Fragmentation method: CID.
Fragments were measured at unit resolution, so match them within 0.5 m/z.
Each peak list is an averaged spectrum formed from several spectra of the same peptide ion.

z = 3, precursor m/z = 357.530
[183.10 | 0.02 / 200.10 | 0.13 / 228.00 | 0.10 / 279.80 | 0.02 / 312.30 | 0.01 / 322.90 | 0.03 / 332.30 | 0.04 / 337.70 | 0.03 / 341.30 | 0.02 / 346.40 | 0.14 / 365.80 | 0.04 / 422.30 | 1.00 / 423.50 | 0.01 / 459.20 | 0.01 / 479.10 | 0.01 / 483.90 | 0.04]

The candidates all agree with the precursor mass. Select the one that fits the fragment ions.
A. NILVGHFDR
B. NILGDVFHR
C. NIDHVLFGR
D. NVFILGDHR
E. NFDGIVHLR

Candidate B, NILGDVFHR. Matched b and y fragment ions: 5 for A, 8 for B, 4 for C, 3 for D and 1 for E.

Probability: 0.99
Marked peaks:
ion	m/z
a(2) or b(4)++	200.10
b(2)	228.00
y(6)++	365.80
y(7)++	422.30